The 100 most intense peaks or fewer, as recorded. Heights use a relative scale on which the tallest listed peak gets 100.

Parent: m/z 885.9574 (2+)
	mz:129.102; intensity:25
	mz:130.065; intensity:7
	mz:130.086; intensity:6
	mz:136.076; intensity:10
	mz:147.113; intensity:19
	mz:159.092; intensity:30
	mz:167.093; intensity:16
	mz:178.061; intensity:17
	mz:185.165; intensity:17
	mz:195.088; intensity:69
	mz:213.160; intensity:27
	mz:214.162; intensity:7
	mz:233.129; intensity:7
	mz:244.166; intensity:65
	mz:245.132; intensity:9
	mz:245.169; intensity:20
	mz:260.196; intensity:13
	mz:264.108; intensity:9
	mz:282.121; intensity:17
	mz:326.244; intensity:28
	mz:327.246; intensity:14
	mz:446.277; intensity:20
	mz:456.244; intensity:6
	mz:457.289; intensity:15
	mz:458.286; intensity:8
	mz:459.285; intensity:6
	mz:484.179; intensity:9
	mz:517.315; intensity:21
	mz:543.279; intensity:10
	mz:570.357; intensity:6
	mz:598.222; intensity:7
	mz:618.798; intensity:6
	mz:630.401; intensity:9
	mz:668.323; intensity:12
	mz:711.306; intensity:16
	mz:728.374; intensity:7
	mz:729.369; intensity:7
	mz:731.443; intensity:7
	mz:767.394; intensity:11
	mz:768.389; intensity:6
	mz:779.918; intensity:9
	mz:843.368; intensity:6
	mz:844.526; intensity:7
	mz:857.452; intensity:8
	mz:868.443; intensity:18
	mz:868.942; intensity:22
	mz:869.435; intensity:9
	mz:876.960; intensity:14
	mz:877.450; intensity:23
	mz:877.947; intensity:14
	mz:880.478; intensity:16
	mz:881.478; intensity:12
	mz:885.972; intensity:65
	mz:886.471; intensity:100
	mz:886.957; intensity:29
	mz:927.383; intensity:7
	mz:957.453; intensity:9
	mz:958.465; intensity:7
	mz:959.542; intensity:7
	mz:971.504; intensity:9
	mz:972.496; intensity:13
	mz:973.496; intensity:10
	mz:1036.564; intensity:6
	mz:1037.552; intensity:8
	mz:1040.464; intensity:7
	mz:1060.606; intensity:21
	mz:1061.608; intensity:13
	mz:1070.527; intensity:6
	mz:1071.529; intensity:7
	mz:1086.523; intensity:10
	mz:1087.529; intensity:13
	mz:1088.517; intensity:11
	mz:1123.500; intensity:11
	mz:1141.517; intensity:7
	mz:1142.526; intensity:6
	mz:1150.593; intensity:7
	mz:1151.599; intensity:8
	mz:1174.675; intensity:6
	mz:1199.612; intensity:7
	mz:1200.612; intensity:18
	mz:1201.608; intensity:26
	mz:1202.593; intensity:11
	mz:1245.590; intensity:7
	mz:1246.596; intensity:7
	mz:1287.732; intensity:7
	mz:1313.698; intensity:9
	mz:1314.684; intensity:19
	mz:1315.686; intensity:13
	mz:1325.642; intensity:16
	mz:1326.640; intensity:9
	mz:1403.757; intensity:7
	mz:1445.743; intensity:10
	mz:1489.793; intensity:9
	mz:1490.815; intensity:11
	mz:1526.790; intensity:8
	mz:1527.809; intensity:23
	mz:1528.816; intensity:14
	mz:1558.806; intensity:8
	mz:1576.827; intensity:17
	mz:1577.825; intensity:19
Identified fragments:
y1+ +K	147.113
y2+ +L	260.196
y3+ +W	446.277
y4+ +A	517.315
y5+ +I	630.401
y6+ +T	731.443
y7+ +L	844.526
y9+ +TD	1060.606
y11+ +NI	1287.732
y13+ +SD	1489.793
y14+ +S	1576.827
y15++ +H	857.452
b2+ +GH	195.088
b3+ +S	282.121
b5+ +SD	484.179
b6+ +N	598.222
b7+ +I	711.306
b9+ +TD	927.383
b10+ +L	1040.464
b11+ +T	1141.517
b13+ +IA	1325.642
y1-H2O+	129.102
y1-NH3+	130.086
y14-H2O+	1558.806
y14-H2O++	779.918
b3-H2O+	264.108
b11-H2O+	1123.500
b12-H2O++	618.798
a2+	167.093
parent-H2O++	876.960
parent-NH3++	877.450
imm W	159.092
parent-NH3++ isotope	877.947
y9+ isotope	1061.608
b11+ isotope	1142.526
b13+ isotope	1326.640
y14+ isotope	1577.825
Assignment: GHSSDNITDLTIAWLK
Confidence: 0.99
PTMs: none | Chemical formula: C78H123N21O26 | Precursor mass error: +3.1 ppm | Share of listed intensity explained: 36%
Looks chimeric with: VILMILDGWGKSPDPK, 2+, precursor 884.99. Ions: b2+ 213.160, y2+ 244.166, b3+ 326.244, y4+ 456.244, y5+ 543.279, y10+ 1086.523, y11+ 1199.612

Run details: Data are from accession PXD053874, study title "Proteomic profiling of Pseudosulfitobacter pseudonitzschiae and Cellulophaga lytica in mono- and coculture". Species listed for the study: Cellulophaga lytica and Pseudosulfitobacter pseudonitzschiae. Proteins were digested with trypsin. How were the spectra acquired? On Orbitrap Exploris 480, using HCD.